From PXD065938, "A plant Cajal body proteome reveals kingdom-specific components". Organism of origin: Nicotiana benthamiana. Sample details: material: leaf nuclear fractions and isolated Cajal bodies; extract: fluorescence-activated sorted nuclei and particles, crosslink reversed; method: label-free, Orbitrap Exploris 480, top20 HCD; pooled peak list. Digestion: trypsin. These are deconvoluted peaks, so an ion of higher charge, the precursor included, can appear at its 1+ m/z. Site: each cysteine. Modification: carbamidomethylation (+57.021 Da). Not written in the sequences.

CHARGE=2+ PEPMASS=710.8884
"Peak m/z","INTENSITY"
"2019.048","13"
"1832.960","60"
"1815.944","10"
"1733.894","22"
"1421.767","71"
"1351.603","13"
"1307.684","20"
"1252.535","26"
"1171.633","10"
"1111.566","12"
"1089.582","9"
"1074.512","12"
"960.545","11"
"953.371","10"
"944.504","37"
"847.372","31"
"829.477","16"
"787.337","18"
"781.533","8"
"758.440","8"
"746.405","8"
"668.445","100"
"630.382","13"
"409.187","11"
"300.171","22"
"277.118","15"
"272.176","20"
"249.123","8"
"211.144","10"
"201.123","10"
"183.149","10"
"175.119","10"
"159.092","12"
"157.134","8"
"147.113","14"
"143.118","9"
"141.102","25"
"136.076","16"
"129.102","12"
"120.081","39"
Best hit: ALFELTLVDQSGK (confidence 90%)
Chemical formula: C64H105N15O21
Error: +0.9 ppm
Intensity explained: 13%
Precursor neutral mass: 1419.762 Da
Residues whose order the peaks leave open: A1-F3, L5-T6, L7-G12
Explained peaks:
120.081	F immonium
129.102	y1-H2O
147.113	y1
157.134	a2
746.405	y7
960.545	y9
1089.582	y10